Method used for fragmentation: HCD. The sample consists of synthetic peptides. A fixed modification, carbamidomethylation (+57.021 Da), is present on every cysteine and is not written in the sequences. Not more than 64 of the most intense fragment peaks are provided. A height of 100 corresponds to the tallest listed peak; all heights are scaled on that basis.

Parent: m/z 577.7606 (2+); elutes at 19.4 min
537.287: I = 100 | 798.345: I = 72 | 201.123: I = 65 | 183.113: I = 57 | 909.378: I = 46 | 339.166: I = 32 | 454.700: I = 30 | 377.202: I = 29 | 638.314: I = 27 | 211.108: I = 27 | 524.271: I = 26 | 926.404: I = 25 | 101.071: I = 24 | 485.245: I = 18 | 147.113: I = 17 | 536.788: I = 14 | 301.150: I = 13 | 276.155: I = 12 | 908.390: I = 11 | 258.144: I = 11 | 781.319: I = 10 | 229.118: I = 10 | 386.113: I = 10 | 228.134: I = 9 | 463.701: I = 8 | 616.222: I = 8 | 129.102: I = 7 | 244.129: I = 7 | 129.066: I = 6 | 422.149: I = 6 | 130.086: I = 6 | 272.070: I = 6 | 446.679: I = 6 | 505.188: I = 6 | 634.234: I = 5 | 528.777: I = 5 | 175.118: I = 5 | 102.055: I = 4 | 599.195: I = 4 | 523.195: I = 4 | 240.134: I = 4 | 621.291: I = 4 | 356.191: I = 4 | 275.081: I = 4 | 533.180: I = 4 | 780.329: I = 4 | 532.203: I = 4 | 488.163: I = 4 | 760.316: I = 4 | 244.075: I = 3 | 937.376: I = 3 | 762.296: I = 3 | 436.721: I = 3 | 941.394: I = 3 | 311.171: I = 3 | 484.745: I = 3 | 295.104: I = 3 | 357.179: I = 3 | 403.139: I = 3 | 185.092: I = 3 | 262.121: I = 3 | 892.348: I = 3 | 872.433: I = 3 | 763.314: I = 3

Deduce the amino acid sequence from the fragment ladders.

The precursor ion (m/z 577.7606, charge 2+) has a neutral mass of 1153.507 Da.

y ladder, read from the C-terminal end, beginning with water plus a proton (19.018):
y1 147.113: +128.095 = K
y2 276.155: +129.042 = E
y3 377.202: +101.047 = T
y4 524.271: +147.069 = F
y5 638.314: +114.043 = N
y6 798.345: +160.031 = C(+57.02)
y7 926.404: +128.059 = Q
From: last y ion; to: whole peptide (MH+); difference: 228.11 = a gap, perhaps D + L/I, or E + V, or M + P

b series, reading in from the N-terminus, initial value a proton (1.007):
b2 229.118: +228.111 = a gap, perhaps D + L/I, or E + V, or M + P
b3 357.179: +128.061 = Q

The steps fix [228.111]QCNFTEK, where a mass stands for residues that they leave open.

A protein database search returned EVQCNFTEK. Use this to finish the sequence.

Gap 228.111 -> EV (228.111)
Whole peptide: calculated 1153.507 Da, measured 1153.507.

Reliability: firm, 99%
Peak assignments: 147.113 [y1], 276.155 [y2], 377.202 [y3], 524.271 [y4], 638.314 [y5], 798.345 [y6], 926.404 [y7], 463.701 [y7 2+], 229.118 [b2], 357.179 [b3], 129.102 [y1-H2O], 130.086 [y1-NH3], 258.144 [y2-H2O], 621.291 [y5-NH3], 780.329 [y6-H2O], 781.319 [y6-NH3], 908.390 [y7-H2O], 909.378 [y7-NH3], 454.700 [y7-H2O 2+], 211.108 [b2-H2O], 339.166 [b3-H2O], 102.055 [a1], 201.123 [a2], 228.134 [internal VQ], 275.081 [internal CN], 403.139 [internal QCN], 422.149 [internal CNF], 523.195 [internal CNFT], 101.071 [immonium Q]